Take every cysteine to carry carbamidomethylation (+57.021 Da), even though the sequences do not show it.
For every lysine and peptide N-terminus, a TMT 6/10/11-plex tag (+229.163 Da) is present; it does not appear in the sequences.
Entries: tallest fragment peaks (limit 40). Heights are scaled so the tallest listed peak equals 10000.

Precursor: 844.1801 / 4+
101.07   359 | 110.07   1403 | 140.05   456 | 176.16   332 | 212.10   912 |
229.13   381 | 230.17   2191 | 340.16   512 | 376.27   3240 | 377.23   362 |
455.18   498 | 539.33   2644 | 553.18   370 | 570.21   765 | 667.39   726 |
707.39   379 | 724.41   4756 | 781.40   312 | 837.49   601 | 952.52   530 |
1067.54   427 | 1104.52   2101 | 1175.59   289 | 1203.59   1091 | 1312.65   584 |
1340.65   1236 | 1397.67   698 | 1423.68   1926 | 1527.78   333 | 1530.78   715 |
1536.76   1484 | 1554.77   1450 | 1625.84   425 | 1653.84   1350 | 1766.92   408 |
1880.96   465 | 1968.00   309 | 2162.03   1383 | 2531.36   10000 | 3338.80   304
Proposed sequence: FMVSSHADVHTLVINSPNQDDIGQYK
Match confidence: 99%
Modifications: only the fixed ones; Formula: C143[13C]8H235N37[15N]2O46S; Mass error: -7.9 ppm; Cleavages seen: 17 of 25; From protein: Ig-like domain-containing protein (NEMVEDRAFT_v1g80763, A7RGM1); Position in protein: 149-174; Measured neutral mass: 3372.691 Da; Cleavage: one end was not made by the enzyme; Order not fixed by the main ion series: M2-S5, H6-D8, T11-L12, P17-Q19
Peaks accounted for:
  101.07 imm. Q
  110.07 imm. H
  212.10 int(PN)
  230.17 cleaved tag
  340.16 int(PNQ)
  376.27 y1
  377.23 b1
  455.18 int(PNQD)
  539.33 y2
  570.21 int(PNQDD)
  667.39 y3
  707.39 y4-NH3
  724.41 y4
  781.40 b5
  837.49 y5
  952.52 y6
  1067.54 y7
  1104.52 b8
  1175.59 a9
  1203.59 b9
  1312.65 a10
  1340.65 b10
  1423.68 b11-H2O
  1536.76 b12-H2O
  1554.77 b12
  1625.84 a13
  1653.84 b13
  1766.92 b14
  1880.96 b15
  1968.00 b16

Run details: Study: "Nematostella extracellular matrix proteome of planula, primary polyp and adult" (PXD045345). The sample originates from Nematostella vectensis. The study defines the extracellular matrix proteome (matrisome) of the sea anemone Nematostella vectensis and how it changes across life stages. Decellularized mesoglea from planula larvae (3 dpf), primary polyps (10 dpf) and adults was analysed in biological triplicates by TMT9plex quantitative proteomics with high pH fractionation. Protease for the digest: trypsin. The instrument was Q Exactive.